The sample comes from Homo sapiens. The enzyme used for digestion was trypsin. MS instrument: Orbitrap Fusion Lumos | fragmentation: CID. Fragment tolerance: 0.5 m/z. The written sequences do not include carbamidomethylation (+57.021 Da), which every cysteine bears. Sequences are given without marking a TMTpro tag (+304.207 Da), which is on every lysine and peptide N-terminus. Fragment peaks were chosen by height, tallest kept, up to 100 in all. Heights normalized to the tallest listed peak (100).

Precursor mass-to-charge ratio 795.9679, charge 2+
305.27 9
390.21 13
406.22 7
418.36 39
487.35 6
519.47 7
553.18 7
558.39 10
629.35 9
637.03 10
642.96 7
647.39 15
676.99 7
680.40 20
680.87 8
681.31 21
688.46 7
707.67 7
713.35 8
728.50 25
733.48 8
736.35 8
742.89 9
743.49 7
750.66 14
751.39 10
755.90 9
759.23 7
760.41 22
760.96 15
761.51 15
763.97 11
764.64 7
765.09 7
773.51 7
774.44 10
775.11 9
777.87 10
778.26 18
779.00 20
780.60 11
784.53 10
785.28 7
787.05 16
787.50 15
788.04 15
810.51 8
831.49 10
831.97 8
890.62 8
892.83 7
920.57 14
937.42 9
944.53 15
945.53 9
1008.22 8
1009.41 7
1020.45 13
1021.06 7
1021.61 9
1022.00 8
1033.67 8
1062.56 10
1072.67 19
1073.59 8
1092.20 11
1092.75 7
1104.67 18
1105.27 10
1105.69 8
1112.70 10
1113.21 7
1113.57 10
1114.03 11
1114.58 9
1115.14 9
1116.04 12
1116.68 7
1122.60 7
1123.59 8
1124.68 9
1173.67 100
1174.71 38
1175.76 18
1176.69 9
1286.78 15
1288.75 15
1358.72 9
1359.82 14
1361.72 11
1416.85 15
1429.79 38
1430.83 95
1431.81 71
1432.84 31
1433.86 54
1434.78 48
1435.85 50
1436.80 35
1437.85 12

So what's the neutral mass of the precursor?
1589.921 Da = 2 × (m/z − 1.00728).

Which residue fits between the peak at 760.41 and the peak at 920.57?
Observed 160.16, residue mass 160.03, matched to cysteine (C) with carbamidomethylation.

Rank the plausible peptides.
ITQLCLAAIQR (0.99)

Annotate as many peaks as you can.
1173.67,y10
418.36,b1
1174.71,y10+i
760.41,b4
1072.67,y9
1104.67,b7
787.05,prec-H2O²⁺
1288.75,b9
944.53,y8
1416.85,b10
647.39,b3
920.57,b5
558.39,y5
831.49,y7
945.53,y8+i
629.35,b3-H2O
1033.67,b6
1073.59,y9+i
519.47,b2
743.49,b4-NH3
487.35,y4

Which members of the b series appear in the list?
b1, b2, b3, b4, b5, b6, b7, b9 and b10.

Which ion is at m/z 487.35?
Ion y4 is the peak at m/z 487.35: the last 4 residues (AIQR), charge 1+.

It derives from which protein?
Protein MON2 homolog (MON2, Q7Z3U7), residues 82 to 92.

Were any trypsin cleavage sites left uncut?
Missed sites: 0.